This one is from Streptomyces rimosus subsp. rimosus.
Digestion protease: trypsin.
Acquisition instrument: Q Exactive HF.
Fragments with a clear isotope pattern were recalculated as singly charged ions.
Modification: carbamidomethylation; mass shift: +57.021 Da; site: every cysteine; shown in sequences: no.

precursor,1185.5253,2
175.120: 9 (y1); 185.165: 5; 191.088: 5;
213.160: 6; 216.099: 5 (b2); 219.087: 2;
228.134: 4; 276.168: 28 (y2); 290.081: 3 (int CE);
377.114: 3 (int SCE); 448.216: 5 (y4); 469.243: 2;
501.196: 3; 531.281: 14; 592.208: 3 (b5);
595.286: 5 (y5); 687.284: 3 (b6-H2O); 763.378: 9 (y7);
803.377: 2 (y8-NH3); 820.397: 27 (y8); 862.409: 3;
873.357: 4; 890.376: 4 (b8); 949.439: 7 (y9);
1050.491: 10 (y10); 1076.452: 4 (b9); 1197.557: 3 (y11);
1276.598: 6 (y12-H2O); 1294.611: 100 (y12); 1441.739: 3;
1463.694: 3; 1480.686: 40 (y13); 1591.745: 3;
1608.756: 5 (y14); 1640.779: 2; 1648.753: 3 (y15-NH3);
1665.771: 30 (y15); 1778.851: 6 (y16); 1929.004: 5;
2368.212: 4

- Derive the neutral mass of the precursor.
  Take the m/z, subtract 1.00728, multiply what remains by 2, and you get 2369.036 Da.

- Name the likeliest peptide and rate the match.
  TNSCELGQWPFTEGPAFGDTR, probability 99%

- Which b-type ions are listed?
  b2, b5, b8 and b9.